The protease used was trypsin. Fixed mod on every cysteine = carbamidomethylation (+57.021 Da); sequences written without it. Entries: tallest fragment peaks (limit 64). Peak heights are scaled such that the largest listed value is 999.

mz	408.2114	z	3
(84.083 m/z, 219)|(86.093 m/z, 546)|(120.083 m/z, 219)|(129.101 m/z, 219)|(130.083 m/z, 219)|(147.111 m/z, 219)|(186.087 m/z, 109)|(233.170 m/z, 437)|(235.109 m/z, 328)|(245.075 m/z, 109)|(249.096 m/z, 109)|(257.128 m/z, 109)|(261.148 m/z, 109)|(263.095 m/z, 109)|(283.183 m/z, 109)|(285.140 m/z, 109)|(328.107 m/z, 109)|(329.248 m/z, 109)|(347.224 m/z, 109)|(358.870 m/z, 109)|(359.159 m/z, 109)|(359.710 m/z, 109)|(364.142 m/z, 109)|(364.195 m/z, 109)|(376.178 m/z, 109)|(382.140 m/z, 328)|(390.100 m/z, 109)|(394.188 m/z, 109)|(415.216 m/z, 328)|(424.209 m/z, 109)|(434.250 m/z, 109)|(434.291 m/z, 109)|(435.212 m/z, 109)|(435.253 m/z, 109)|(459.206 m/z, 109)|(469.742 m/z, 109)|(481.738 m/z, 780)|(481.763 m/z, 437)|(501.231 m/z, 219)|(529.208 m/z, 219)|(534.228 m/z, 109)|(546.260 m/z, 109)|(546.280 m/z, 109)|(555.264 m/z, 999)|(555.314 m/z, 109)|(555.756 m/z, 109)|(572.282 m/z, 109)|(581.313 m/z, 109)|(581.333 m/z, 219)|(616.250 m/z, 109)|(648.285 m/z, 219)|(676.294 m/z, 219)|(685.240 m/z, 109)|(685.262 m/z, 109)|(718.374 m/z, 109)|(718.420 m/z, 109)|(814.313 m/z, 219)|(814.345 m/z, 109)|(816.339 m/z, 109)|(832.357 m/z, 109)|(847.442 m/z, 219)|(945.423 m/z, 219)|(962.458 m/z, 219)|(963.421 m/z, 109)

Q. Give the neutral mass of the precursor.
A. First m/z − 1.00728, then × 3: 1221.612 Da.

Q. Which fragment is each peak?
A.
ion	m/z
y9²⁺	555.264
y8²⁺	481.738
y7-H2O²⁺	415.216
Imm-F	120.083
y1-H2O	129.101
y1	147.111
FDEH internal	529.208
y5	581.333
y7	847.442
b8-H2O	945.423
y8	962.458
y3	347.224
y9-H2O²⁺	546.260
y6	718.374
b8	963.421

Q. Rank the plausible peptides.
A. LFDEHFSSLK, near certain